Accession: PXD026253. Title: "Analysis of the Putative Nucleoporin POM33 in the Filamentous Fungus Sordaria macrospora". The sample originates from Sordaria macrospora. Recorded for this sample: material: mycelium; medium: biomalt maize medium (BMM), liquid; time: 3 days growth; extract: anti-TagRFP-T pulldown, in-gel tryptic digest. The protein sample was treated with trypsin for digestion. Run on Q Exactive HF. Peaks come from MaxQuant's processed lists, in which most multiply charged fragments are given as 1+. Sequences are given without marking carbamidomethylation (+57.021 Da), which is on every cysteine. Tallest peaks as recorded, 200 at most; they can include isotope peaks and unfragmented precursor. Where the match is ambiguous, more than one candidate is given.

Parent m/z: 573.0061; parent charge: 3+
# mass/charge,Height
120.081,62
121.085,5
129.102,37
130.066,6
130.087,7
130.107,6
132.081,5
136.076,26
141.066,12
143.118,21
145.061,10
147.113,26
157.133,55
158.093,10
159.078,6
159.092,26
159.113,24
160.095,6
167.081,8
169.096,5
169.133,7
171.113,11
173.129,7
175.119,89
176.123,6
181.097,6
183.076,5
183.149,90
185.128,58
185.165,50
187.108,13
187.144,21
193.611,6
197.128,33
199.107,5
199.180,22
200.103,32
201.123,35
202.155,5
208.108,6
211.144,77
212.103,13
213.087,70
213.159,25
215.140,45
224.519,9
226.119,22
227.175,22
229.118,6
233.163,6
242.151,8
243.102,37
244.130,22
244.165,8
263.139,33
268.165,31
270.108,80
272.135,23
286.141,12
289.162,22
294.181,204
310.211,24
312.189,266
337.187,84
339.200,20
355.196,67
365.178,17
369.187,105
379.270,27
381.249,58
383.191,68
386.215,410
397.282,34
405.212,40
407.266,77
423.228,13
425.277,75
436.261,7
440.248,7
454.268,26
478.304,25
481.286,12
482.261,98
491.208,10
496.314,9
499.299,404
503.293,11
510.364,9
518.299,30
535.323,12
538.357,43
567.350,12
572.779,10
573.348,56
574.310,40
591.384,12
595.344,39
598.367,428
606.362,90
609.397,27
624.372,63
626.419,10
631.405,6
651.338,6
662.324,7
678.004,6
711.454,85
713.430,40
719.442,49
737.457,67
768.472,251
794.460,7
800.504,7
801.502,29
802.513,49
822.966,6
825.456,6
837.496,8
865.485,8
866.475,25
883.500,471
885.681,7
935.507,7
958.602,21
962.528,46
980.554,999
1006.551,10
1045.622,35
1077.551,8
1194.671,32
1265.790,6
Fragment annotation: y1 = 175.12, y2 = 289.16, y3 = 386.22, y3^2 = 193.61, y4 = 499.30, y5 = 598.37, y6 = 711.45, y7 = 768.47, y8 = 883.50, y9 = 980.55, b2 = 185.13, b6 = 624.37, b7 = 737.46, b10 = 1006.55, y1-17 = 158.09, y2-17 = 272.14, y3-17 = 369.19, y4-18 = 481.29, y8-17 = 866.48, y9-17^2 = 482.26, b6-18 = 606.36, b7-18 = 719.44, a2 = 157.13, int(GL-28) = 143.12, int(GL) = 171.11, int(PL-28) = 183.15, int(LV-28) = 185.17, int(LT-28) = 187.14, int(LT-18) = 197.13, int(AQ) = 200.10, int(PL) = 211.14, int(PN) = 212.10, int(PN(deam)) = 213.09, int(LV) = 213.16, int(LT) = 215.14, int(QP) = 226.12, int(PN(deam)G) = 270.11, int(N(deam)GL) = 286.14, int(PLT-18) = 294.18, int(VLP) = 310.21, int(PLT) = 312.19, int(QPL) = 339.20, int(LPN(deam)G) = 383.19, int(PLTL) = 425.28, int(QPLT) = 440.25, int(PN(deam)GLVL) = 595.34, y1 isotope = 176.12
Ranking: {"LAQPLTLPN(deam)GLVLPNR": 0.99}
PTMs: deamidation on N9 | Calculated mass: 1715.9934 Da | Error: +1.8 ppm | Bonds covered: 11 of 15 | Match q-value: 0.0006 | Protein match: NADH:flavin oxidoreductase/NADH oxidase N-terminal domain-containing protein (SMACR_05119, A0A8S8ZSU6) | Position in protein: 10-25 | Taxon: Sordaria macrospora | Measured neutral mass: 1715.996 Da